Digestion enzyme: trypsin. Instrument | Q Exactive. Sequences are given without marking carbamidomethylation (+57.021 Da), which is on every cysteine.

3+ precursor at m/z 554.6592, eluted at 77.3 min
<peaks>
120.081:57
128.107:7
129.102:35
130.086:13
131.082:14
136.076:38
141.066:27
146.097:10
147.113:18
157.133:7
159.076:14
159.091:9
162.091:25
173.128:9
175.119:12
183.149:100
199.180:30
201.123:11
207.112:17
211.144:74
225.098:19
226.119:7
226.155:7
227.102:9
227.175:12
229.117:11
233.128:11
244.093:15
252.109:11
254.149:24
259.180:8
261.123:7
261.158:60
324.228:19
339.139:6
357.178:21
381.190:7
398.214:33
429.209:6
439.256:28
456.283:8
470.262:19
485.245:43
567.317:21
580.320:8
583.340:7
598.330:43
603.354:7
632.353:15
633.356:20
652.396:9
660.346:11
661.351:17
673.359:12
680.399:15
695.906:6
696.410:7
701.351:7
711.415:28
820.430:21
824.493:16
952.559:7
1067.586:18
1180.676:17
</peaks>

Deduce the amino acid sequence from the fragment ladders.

Precursor: m/z 554.6592; charge: 3+; neutral mass: 1660.956 Da.

The y series goes from the C-terminus, and its starting value is water plus a proton (19.018):
y1 147.113: +128.095 = K
y2 261.158: +114.045 = N
y3 398.214: +137.056 = H
y4 485.245: +87.031 = S
y5 598.330: +113.085 = L/I
y6 711.415: +113.085 = L/I
y7 824.493: +113.078 = L/I
y8 952.559: +128.066 = Q
y9 1067.586: +115.027 = D
y10 1180.676: +113.090 = L/I
Gap from the last y ion to MH+: 481.29 = an unresolved gap

Combined: [gap 481.29]LDQLLLSHNK. These steps give only the mass of each gap. Leu and Ile weigh the same, so both are written L.

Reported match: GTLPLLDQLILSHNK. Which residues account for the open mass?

Gap 481.29 -> GTLPL (481.290)
Peptide mass: 1660.951 Da (calculated).

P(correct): 0.99
Fragment matches: 147.113 = y1, 261.158 = y2, 131.082 = y2(2+), 398.214 = y3, 485.245 = y4, 598.330 = y5, 711.415 = y6, 824.493 = y7, 952.559 = y8, 1067.586 = y9, 1180.676 = y10, 695.906 = y12(2+), 159.076 = b2, 129.102 = y1-H2O, 130.086 = y1-NH3, 381.190 = y3-NH3, 580.320 = y5-H2O, 141.066 = b2-H2O, 254.149 = b3-H2O, 324.228 = int(LPL), 339.139 = int(SHN), 357.178 = int(LDQ), 439.256 = int(PLLD), 470.262 = int(LLDQ), 567.317 = int(PLLDQ), 680.399 = int(PLLDQL), 696.410 = y12(2+)+i